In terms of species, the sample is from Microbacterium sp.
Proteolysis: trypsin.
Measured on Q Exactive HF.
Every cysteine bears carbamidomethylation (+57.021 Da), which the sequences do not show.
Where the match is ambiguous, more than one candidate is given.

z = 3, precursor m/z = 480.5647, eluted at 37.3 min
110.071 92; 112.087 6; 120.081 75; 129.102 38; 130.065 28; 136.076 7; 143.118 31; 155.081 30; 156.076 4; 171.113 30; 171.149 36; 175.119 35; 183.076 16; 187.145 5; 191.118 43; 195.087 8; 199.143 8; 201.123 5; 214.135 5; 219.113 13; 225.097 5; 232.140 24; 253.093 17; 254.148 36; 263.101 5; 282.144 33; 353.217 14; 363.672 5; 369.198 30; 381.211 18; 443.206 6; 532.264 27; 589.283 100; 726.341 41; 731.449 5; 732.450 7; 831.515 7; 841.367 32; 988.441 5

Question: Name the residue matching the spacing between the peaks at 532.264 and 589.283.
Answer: The residue mass of glycine (G) is 57.021, which matches the gap of 57.019.

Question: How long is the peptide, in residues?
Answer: It contains 13 residues.

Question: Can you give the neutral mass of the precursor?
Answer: 1438.672 Da [(m/z − 1.00728) × 3].

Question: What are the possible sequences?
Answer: (-17.03)-QAVVAFDHGYHGR 99%

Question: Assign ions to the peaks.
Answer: 110.071 (immonium H), 112.087 (immonium R-NH3), 120.081 (immonium F), 136.076 (immonium Y), 143.118 (internal AV-CO), 155.081 (a2), 171.113 (internal AV), 171.149 (internal VV-CO), 175.119 (y1), 183.076 (b2), 191.118 (internal AF-CO), 195.087 (internal HG), 199.143 (internal VV), 219.113 (internal AF), 225.097 (internal DH-CO), 232.140 (y2), 253.093 (internal DH), 254.148 (a3), 263.101 (internal FD), 282.144 (b3), 353.217 (a4), 363.672 (y6(2+)), 369.198 (y3), 381.211 (b4), 532.264 (y4), 589.283 (y5), 726.341 (y6), 841.367 (y7), 988.441 (y8)